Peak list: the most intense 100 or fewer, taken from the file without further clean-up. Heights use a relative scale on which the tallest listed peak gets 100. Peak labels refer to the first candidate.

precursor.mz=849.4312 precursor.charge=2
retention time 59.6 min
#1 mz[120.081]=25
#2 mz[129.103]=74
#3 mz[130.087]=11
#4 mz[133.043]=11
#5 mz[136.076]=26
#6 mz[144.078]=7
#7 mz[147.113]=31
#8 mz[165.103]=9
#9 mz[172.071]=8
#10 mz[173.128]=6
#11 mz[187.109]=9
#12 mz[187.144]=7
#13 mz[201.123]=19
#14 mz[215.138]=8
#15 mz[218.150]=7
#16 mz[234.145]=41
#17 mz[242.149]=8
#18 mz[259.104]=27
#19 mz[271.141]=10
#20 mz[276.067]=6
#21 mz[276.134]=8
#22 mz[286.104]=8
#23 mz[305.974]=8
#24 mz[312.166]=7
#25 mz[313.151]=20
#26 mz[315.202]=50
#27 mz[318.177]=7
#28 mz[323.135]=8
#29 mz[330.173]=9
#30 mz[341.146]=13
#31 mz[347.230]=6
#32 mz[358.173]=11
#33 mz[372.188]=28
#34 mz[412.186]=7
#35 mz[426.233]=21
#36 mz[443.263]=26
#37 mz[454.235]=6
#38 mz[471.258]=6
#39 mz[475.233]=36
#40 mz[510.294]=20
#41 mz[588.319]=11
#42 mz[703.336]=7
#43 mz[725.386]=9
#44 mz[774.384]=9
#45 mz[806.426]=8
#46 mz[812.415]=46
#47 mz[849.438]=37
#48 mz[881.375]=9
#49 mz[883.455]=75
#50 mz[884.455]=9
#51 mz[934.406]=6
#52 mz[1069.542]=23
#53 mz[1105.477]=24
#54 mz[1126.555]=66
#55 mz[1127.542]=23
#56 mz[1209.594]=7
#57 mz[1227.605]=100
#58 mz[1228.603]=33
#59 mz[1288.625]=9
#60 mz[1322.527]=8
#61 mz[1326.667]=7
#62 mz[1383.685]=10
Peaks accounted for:
147.11	y1
234.15	y2
347.23	y3
510.29	y4
725.39	y6
812.42	y7
883.46	y8
1069.54	y9
1126.56	y10
1227.61	y11
1326.67	y12
1383.69	y13
201.12	b2
372.19	b4
471.26	b5
129.10	y1-H2O
130.09	y1-NH3
1209.59	y11-H2O
454.24	b5-NH3
173.13	a2
443.26	a5
144.08	internal-NG-CO
172.07	internal-NG
259.10	internal-SNG
271.14	internal-NGV
358.17	internal-SNGV
136.08	immonium Y
884.46	y8 iso1
1228.60	y11 iso1
Candidate sequences:
  LSNGVTGWASSQYISK, 99%
Chemical formula: C75H116N20O25
Share of listed intensity explained: 63%
Protein: SH3-domain protein (CD630_11350, Q18AZ7)
Taxon: Clostridioides difficile
Residues the ladder does not order: L1-S2, S11-Q12

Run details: The biological material was derived from Clostridioides difficile 630. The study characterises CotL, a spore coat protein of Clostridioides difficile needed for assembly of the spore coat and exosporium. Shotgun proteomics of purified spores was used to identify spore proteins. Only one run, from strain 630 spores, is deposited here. The sample: strain: 630; material: spores; extract: total spore proteins, urea 8 M. Protease used: trypsin. MS/MS on Q Exactive HF, fragmentation by HCD.